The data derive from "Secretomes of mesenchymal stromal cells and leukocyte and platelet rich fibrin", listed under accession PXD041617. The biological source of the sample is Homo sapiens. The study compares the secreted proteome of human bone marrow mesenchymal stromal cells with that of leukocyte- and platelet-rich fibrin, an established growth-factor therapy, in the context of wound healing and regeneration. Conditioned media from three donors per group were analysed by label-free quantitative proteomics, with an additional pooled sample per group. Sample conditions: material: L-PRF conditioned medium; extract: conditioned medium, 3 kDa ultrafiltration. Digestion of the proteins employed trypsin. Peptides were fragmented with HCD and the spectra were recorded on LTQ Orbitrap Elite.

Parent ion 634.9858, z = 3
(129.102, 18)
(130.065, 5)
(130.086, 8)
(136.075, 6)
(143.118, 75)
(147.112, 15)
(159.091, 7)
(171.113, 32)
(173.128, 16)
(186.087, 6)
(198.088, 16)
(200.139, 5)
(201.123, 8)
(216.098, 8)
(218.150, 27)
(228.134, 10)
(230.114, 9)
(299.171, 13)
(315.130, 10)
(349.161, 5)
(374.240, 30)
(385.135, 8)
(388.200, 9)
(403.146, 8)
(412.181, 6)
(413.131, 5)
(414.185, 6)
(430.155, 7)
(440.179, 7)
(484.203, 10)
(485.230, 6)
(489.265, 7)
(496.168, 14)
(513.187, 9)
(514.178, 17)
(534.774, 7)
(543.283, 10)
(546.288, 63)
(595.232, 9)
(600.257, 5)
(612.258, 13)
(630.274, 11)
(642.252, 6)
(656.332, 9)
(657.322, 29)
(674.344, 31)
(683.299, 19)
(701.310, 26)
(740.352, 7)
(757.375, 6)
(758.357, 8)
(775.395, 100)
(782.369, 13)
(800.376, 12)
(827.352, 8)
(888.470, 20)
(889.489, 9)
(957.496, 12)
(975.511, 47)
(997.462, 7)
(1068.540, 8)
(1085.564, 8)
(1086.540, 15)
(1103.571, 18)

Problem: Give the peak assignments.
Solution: 129.102 (y1-18), 130.086 (y1-17), 143.118 (a2), 147.112 (y1), 171.113 (b2), 186.087 (int. QG), 198.088 (int. QS-18), 200.139 (y2-18), 201.123 (y2-17), 216.098 (int. QS), 218.150 (y2), 228.134 (int. VQ), 230.114 (int. TQ), 299.171 (b3), 315.130 (int. QGE), 374.240 (y4), 388.200 (y8^2+), 403.146 (int. GEDT), 430.155 (int. QGED), 485.230 (b5), 489.265 (y5), 543.283 (y11-18^2+), 546.288 (y6), 600.257 (b6), 656.332 (y7-18), 657.322 (y7-17), 674.344 (y7), 683.299 (b7-18), 701.310 (b7), 757.375 (y8-18), 758.357 (y8-17), 775.395 (y8), 782.369 (b8-18), 800.376 (b8), 888.470 (y9), 957.496 (y10-18), 975.511 (y10), 997.462 (b10-18), 1085.564 (y11-18), 1086.540 (y11-17), 1103.571 (y11)

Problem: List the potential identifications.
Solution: AVQGEDTVQSLTQGDGVAK
Conf.: 0.99

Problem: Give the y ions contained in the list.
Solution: y1, y2, y4, y5, y6, y7, y8, y9, y10 and y11.

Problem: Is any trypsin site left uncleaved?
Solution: No missed cleavages.

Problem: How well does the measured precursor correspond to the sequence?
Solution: Theory gives m/z 634.9850; the error is then +1.3 ppm.

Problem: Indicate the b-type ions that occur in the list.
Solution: b2, b3, b5, b6, b7 and b8.